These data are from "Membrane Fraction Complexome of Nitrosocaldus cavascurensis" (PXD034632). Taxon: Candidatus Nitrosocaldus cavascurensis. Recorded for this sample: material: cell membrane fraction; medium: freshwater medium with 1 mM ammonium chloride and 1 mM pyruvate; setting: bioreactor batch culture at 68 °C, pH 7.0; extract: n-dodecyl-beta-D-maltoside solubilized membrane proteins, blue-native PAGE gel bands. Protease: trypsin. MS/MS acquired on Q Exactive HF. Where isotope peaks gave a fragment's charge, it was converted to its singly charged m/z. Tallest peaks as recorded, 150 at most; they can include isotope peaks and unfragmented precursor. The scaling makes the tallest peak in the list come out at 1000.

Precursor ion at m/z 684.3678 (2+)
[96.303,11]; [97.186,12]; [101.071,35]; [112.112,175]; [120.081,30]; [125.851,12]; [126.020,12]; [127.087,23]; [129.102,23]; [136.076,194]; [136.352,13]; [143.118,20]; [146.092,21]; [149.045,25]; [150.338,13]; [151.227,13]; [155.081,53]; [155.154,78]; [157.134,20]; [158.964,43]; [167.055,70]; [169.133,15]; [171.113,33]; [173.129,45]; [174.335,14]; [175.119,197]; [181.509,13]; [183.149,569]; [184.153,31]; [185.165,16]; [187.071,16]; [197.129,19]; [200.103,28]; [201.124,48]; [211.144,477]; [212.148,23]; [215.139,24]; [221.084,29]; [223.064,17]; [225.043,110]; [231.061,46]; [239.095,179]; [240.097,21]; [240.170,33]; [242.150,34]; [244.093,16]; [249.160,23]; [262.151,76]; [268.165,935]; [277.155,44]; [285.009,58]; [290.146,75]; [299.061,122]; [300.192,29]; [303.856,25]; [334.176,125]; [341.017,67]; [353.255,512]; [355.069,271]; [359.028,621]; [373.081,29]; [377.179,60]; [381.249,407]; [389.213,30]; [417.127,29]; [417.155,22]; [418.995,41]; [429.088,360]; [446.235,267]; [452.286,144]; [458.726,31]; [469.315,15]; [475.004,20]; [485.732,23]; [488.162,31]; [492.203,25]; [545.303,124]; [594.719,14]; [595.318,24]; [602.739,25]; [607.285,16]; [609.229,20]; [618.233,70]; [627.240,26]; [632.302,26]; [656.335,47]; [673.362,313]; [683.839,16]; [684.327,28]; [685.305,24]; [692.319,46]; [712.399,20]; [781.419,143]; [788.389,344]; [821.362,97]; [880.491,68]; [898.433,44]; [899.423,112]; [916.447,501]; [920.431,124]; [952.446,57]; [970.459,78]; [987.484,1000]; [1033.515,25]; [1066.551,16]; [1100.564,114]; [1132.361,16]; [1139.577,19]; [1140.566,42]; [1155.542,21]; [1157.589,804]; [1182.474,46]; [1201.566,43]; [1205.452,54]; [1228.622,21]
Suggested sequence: (+26)-LAGLAQDQVGVDR
Estimated probability: 90%
Precursor mass error: +0.4 ppm | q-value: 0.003 | Protein: Uncharacterized protein (NCAV_0122, A0A2K5ANV6) | Residues: 829-841 | Protein's organism: Candidatus Nitrosocaldus
Marked peaks: 101.071 -> immonium Q, 112.112 -> a1, 143.118 -> GL-28 internal, 171.113 -> GL internal, 175.119 -> y1, 183.149 -> a2, 184.153 -> a2+i, 200.103 -> AQ internal, 211.144 -> b2, 212.148 -> b2+i, 240.170 -> a3, 242.150 -> AGL internal, 244.093 -> QD internal, 268.165 -> b3, 290.146 -> y2, 353.255 -> a4, 381.249 -> b4, 389.213 -> y3, 446.235 -> y4, 452.286 -> b5, 458.726 -> y8^2, 485.732 -> y9-17^2, 545.303 -> y5, 656.335 -> y6-17, 673.362 -> y6, 788.389 -> y7, 898.433 -> y8-18, 899.423 -> y8-17, 916.447 -> y8, 970.459 -> y9-17, 987.484 -> y9, 1100.564 -> y10, 1139.577 -> y11-18, 1140.566 -> y11-17, 1157.589 -> y11, 1228.622 -> y12